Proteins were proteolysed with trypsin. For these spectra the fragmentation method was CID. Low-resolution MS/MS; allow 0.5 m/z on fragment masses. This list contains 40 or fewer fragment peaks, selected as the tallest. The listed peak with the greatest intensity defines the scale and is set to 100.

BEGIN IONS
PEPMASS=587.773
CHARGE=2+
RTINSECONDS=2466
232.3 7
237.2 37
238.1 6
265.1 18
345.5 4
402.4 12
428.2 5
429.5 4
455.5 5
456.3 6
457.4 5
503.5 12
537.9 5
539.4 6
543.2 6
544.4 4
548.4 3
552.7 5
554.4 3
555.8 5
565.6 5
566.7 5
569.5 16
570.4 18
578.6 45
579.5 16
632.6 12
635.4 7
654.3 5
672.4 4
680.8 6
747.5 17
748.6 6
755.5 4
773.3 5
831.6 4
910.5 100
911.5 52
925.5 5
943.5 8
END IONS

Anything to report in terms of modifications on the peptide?
No modification to report.

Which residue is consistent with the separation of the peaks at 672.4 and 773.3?
Taking the difference yields 100.9, in agreement with threonine (T), residue mass 101.0.

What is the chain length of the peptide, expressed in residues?
The peptide has 10 residues.

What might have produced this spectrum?
1. TYYDETGLGR - 99%

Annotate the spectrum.
232.3 → y2
345.5 → y3
402.4 → y4
503.5 → y5
632.6 → y6
747.5 → y7
910.5 → y8
265.1 → b2
428.2 → b3
543.2 → b4
672.4 → b5
773.3 → b6
943.5 → b8
654.3 → b5-H2O
755.5 → b6-H2O
925.5 → b8-H2O
237.2 → a2
578.6 → prec-H2O²⁺
748.6 → y7 iso1
911.5 → y8 iso1

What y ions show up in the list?
y2, y3, y4, y5, y6, y7 and y8.